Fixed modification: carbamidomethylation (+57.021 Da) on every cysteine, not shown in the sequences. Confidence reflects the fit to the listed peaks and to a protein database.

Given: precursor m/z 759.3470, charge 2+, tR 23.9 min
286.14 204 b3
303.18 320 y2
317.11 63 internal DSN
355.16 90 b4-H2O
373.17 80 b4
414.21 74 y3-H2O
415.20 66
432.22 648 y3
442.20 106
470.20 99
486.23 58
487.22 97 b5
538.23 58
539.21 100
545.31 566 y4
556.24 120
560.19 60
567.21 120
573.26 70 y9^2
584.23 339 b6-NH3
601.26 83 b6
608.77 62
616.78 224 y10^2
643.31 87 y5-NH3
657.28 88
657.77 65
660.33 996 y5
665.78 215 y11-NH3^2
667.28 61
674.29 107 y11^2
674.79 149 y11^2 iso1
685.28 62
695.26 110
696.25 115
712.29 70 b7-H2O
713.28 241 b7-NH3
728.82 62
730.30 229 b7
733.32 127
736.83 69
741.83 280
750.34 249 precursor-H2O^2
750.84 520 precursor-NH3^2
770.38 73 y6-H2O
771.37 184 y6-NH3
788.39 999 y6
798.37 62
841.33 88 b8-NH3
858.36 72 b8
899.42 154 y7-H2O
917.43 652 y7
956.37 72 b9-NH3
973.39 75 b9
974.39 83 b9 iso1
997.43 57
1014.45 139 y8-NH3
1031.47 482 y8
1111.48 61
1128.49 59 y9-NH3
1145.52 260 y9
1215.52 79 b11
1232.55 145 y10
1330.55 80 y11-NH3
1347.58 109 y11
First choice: GLDSNNEQDLEQR
Reliability: 99%
PTMs: none
Theoretical neutral mass: 1516.6754 Da
Precursor error: +2.7 ppm
Bonds covered: 10 of 12
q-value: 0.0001
Neutral mass: 1516.679 Da
Stretches of unproven order: G1-L2, Q12-R13

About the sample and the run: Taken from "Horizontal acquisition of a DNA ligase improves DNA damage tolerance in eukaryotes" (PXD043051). Sampled organism(s): Adineta vaga. Soluble protein extraction by Dounce lysis, dialysis, FASP tryptic digestion, nanoUHPLC (C18 25 cm) on timsTOF Pro (Bruker) nanoLC-MS/MS. The sample: material: whole animal soluble protein extract. Digestion enzyme: trypsin. Instrument for these spectra: timsTOF Pro.